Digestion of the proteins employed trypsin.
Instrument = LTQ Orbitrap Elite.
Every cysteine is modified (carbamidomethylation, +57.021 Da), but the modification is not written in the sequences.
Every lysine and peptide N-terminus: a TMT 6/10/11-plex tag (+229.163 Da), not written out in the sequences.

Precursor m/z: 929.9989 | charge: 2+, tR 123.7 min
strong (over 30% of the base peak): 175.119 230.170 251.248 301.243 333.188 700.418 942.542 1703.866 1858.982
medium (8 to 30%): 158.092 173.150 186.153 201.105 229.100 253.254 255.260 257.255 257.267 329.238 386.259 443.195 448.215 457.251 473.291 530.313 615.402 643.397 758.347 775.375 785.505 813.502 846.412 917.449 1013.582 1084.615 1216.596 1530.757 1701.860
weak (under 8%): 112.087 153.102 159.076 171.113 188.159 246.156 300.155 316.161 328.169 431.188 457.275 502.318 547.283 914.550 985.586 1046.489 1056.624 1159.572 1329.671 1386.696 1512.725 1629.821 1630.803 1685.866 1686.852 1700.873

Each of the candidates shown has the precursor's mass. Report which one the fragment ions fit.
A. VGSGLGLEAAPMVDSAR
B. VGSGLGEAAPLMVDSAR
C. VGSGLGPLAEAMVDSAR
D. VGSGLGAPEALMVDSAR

A, i.e. VGSGLGLEAAPMVDSAR.

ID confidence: almost certain, 99%
Marked peaks: y1 at 175.119; y2 at 246.156; y3 at 333.188; y4 at 448.215; y5 at 547.283; y7 at 775.375; y8 at 846.412; y9 at 917.449; y10 at 1046.489; y11 at 1159.572; y12 at 1216.596; y13 at 1329.671; y14 at 1386.696; y16 at 1530.757; b1 at 329.238; b2 at 386.259; b3 at 473.291; b4 at 530.313; b5 at 643.397; b6 at 700.418; b7 at 813.502; b8 at 942.542; b9 at 1013.582; b10 at 1084.615; y1-17 at 158.092; y3-17 at 316.161; y4-17 at 431.188; y7-17 at 758.347; a1 at 301.243; a4 at 502.318; a5 at 615.402; a7 at 785.505; a8 at 914.550; a9 at 985.586; a10 at 1056.624; prec at 1858.982; SA internal at 159.076; GL internal at 171.113; PM-28 internal at 201.105; PM internal at 229.100; GLE internal at 300.155; PMV internal at 328.169; PMVD internal at 443.195; immonium R-17 at 112.087; intact tag at 230.170